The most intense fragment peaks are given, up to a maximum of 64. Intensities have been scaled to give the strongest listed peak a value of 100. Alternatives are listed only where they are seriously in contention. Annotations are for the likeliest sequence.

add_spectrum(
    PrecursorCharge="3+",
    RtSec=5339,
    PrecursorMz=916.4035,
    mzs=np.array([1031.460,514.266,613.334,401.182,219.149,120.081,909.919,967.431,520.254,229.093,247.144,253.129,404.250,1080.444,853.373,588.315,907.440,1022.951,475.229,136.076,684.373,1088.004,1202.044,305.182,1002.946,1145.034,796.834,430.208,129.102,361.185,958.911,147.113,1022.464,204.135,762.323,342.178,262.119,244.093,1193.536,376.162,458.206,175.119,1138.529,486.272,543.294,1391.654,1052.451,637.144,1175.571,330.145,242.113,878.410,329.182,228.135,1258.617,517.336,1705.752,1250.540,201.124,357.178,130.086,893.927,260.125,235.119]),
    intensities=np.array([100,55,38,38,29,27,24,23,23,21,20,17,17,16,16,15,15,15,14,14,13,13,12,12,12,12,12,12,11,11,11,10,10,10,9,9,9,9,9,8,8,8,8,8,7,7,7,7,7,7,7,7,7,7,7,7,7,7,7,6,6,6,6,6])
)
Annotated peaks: F immonium (120.081), y1-H2O (129.102), y1-NH3 (130.086), y1 (147.113), y2 (204.135), a2 (219.149), int. NI (228.135), int. NN (229.093), int. EN (244.093), b2 (247.144), int. FN (262.119), int. NNI (342.178), int. IGAD (357.178), b3 (361.185), int. FNN (376.162), b4-NH3 (458.206), b4 (475.229), y5 (520.254), b5 (588.315), y14++ (762.323), y15-H3PO4++ (796.834), y16-H3PO4++ (853.373), y17-H3PO4++ (909.919), y17++ (958.911), y18-H3PO4++ (967.431), y19-H3PO4++ (1002.946), y20-H3PO4++ (1031.460), y20++ (1080.444), y21-H3PO4++ (1088.004), y22-H3PO4++ (1145.034), y23-H3PO4++ (1202.044), y11 (1250.540), y16-H3PO4 (1705.752)
Candidate: VFNNIGADLLS(+79.97)GSESENREDGMQGK (probable); alternatively VFNNIGADLLSGS(+79.97)ESENREDGMQGK (unlikely)
The site of the modification is ambiguous.
Monoisotopic mass: 2746.1906 Da
Precursor mass error: -0.7 ppm
Cleavages seen: 10 of 24
Observed mass: 2746.189 Da

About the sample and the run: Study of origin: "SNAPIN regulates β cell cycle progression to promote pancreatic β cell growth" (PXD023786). Species of origin: Mus musculus. Conditions of this sample: strain: Min6; material: pancreatic beta cell line cells; treatment: anti-Flag pull-down; extract: Flag immunoprecipitation eluate. Protease used: trypsin. For these measurements the instrument was Orbitrap Fusion Lumos and fragmentation was done by HCD.